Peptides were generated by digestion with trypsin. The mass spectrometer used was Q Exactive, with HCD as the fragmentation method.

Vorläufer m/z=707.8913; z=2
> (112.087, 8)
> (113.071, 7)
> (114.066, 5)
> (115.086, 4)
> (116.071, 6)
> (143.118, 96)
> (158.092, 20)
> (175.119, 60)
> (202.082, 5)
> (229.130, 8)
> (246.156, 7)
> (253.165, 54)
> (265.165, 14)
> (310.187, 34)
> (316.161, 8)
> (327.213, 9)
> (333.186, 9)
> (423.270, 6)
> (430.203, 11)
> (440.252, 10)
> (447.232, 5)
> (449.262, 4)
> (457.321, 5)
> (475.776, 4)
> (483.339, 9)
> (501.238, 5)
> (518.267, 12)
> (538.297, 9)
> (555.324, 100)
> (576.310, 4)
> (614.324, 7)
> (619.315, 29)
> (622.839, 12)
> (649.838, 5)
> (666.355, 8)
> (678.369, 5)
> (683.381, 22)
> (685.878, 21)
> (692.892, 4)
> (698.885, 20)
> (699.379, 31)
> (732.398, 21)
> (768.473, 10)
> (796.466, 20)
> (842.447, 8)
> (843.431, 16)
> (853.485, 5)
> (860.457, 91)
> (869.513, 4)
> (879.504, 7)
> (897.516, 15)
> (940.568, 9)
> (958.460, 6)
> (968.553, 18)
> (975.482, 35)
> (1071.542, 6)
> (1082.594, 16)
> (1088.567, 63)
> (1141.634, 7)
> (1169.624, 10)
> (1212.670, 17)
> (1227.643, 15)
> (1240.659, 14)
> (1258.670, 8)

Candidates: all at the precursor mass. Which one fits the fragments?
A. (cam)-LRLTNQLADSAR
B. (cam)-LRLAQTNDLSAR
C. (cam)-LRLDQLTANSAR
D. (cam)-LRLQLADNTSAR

Choose C, (cam)-LRLDQLTANSAR.

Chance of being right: 0.90
Fragment assignments:
112.087	immonium R-NH3
143.118	a1
158.092	y1-NH3
175.119	y1
202.082	NS internal
229.130	y2-NH3
246.156	y2
310.187	b2-NH3
316.161	y3-NH3
327.213	b2
333.186	y3
423.270	b3-NH3
430.203	y4-NH3
440.252	b7-H2O 2+
447.232	y4
449.262	b7 2+
475.776	b8-H2O 2+
501.238	y5-NH3
518.267	y5
538.297	b4-NH3
555.324	b4
576.310	b10-H2O 2+
614.324	y11-NH3 2+
619.315	y6
622.839	y11 2+
666.355	b5-NH3
683.381	b5
698.885	precursor-H2O 2+
699.379	precursor-NH3 2+
732.398	y7
768.473	a6
796.466	b6
842.447	y8-H2O
843.431	y8-NH3
860.457	y8
869.513	a7
879.504	b7-H2O
897.516	b7
958.460	y9-NH3
968.553	b8
975.482	y9
1071.542	y10-NH3
1082.594	b9
1088.567	y10
1141.634	a10
1169.624	b10
1212.670	a11
1227.643	y11-NH3
1240.659	b11